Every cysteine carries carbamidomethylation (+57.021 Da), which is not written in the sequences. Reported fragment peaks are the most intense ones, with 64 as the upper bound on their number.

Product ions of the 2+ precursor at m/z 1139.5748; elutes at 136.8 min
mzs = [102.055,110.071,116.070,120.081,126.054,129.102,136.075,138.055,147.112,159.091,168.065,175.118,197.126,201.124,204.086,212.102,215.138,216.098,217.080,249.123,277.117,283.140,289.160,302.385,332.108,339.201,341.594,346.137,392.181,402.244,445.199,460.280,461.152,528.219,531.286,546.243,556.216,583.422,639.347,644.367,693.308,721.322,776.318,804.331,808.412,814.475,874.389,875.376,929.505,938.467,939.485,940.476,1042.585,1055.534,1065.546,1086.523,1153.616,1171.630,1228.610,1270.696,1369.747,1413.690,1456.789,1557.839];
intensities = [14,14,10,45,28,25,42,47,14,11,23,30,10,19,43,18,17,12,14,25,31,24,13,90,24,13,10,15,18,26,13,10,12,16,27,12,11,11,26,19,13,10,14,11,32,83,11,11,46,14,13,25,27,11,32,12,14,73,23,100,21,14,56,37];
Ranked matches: {"FESEDLTSVVELDGLLEINR": 0.99}
PTMs: none; Formula: C99H160N24O37; Theoretical neutral mass: 2277.1376 Da; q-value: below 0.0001; Stretches of unproven order: F1-E2, S3-L6, G14-L15
Marked peaks: 102.055 (immonium E), 120.081 (immonium F), 175.118 (y1), 197.126 (LT-H2O internal), 215.138 (LT internal), 217.080 (ES internal), 249.123 (a2), 277.117 (b2), 289.160 (y2), 332.108 (SED internal), 346.137 (b3-H2O), 402.244 (y3), 461.152 (ESED internal), 531.286 (y4), 644.367 (y5), 804.331 (b7-H2O), 814.475 (y7), 929.505 (y8), 1042.585 (y9), 1153.616 (y10-H2O), 1171.630 (y10), 1270.696 (y11), 1369.747 (y12), 1456.789 (y13), 1557.839 (y14)

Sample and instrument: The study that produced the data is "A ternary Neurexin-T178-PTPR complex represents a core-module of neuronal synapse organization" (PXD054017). Organisms in this study: Mus musculus and Rattus norvegicus. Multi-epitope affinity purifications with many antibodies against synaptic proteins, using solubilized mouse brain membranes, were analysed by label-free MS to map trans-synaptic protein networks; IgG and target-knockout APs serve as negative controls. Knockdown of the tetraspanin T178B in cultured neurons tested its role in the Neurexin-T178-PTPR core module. Recorded for this sample: material: brain membrane fraction; treatment: none (input membranes); method: Q Exactive HF-X, HCD top25. Digestion of the proteins employed trypsin. The data were collected using HCD fragmentation.